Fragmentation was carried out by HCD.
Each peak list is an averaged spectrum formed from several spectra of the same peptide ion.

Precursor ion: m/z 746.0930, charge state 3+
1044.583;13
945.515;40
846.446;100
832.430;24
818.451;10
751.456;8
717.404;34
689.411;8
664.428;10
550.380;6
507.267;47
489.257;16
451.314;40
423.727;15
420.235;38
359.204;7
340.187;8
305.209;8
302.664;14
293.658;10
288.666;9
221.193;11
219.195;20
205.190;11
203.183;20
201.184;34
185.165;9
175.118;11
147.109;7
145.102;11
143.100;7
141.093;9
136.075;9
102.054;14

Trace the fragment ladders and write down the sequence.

For the precursor at m/z 746.0930 in charge state 3+, the neutral mass is 2235.257 Da.

Start at 19.018 (water plus a proton) and follow the y series from the C-terminus:
y1 451.314: +432.296 = K(+304.21)
y2 550.380: +99.066 = V
y? 664.428: +114.048 = perhaps N, or G + G
y? 751.456: +87.028 = S
Between the last y ion and the whole peptide (MH+): 1484.81 = a gap that this step does not resolve

Take a proton (1.007) as the start and read the b series from the N-terminus:
b1 420.235: +419.228 = D with the terminal +304.21
b2 507.267: +87.032 = S
b4 717.404: +210.137 = perhaps L/I + P (order unknown)
b5 846.446: +129.042 = E
b6 945.515: +99.069 = V
b7 1044.583: +99.068 = V

Between the cleavages of b 1044.583 and y 751.456, by the precursor mass: 441.23 = a gap that this step does not resolve

So far the sequence reads (itraq8)-DS<210.137>EVV<441.23>S<114.048>VK(itraq8), with masses in place of the unread parts.

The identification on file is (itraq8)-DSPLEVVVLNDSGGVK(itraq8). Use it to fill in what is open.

PL accounts for the 210.137 gap (calc. 210.137).
VLND accounts for the 441.23 gap (calc. 441.222).
GG accounts for the 114.048 gap (calc. 114.043).
Its calculated mass is 2235.257 Da, and the precursor gives 2235.257.

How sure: 99%
Identified fragments: 846.446 -> b5; 507.267 -> b2; 451.314 -> y1; 945.515 -> b6; 420.235 -> b1; 717.404 -> b4; 489.257 -> b2-H2O; 102.054 -> imm. E; 1044.583 -> b7; 664.428 -> y4; 818.451 -> a5; 305.209 -> whole tag; 340.187 -> int PLE; 689.411 -> a4; 751.456 -> y5; 550.380 -> y2